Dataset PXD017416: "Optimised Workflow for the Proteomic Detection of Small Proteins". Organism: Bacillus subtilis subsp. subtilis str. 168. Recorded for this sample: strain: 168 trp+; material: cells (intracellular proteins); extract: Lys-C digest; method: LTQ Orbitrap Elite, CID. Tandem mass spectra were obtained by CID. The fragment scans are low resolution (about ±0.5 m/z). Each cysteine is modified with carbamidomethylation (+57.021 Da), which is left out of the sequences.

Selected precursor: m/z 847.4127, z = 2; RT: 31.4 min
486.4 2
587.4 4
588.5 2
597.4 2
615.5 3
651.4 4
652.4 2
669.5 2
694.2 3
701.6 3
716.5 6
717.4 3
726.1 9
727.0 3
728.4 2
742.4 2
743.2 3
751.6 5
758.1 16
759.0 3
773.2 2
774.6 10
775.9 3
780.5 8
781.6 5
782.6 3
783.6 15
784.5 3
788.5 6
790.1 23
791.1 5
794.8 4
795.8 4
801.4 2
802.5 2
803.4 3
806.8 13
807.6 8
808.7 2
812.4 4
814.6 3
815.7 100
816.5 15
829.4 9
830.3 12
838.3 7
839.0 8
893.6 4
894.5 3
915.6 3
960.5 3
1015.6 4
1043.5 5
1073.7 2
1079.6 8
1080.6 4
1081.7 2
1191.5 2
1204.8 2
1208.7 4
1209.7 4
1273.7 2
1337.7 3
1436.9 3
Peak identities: y5 (651.4) | y6 (780.5) | y7 (893.6) | y8 (1079.6) | y9 (1208.7) | y10 (1337.7) | y11 2+ (726.1) | y12 2+ (790.1) | b5 (615.5) | b6 (801.4) | b8 (1043.5) | b12 2+ (774.6) | b5-H2O (597.4) | b6-H2O (783.6) | a5 (587.4) | a8 (1015.6) | y6 isotope (781.6) | y8 isotope (1080.6) | y9 isotope (1209.7)
Candidates, best first:
1. DKLEEWIEM[+15.9949]SNRK | almost certain
PTMs: oxidation on M9; Molecular formula: C72H116N20O25S; Theoretical neutral mass: 1692.8141 Da; Precursor error: -1.9 ppm; Matched intensity: 29%; Bonds covered: 9 of 12; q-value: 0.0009; Protein: General stress protein 13 (yugI, P80870); Protein positions: 113-125; Organism: Bacillus subtilis; Residues the ladder does not order: M9-R12